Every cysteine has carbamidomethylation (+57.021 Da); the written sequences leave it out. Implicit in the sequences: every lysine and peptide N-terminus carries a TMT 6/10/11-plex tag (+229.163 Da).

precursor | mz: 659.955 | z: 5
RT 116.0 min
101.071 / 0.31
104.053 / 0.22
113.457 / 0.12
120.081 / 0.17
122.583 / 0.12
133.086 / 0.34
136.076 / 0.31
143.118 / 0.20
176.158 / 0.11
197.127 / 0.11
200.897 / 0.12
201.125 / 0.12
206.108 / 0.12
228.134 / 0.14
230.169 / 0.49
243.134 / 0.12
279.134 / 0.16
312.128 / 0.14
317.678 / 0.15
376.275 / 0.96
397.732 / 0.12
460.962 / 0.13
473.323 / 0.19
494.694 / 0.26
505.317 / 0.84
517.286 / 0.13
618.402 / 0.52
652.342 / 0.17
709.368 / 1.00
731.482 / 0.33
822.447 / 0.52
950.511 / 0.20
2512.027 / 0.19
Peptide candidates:
1. SYATGIQAQGGTNINDAMLMAVQLLEK (prob. 0.90)
Modifications: only the fixed ones
Molecular formula: C137[13C]8H241N35[15N]2O45S2
Calculated monoisotopic mass: 3294.7358 Da
From protein: Inter-alpha-trypsin inhibitor heavy chain H4 (ITIH4, Q3T052)
Location: 340-366
Protein's organism: Bos taurus
Stretches of unproven order: S1-T4, A8-Q23
Explained peaks: 709.37 is b5, 376.28 is y1, 505.32 is y2, 822.45 is b6, 618.40 is y3, 230.17 is whole tag, 731.48 is y4, 136.08 is imm(Y), 101.07 is imm(Q), 104.05 is imm(M), 950.51 is b7, 652.34 is b4, 228.13 is internal-NI, 243.13 is internal-LE

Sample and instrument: Organism of origin: Bos taurus. The sample: strain: Holstein; material: blood plasma. The digesting enzyme was trypsin. Acquisition instrument: Q Exactive Plus.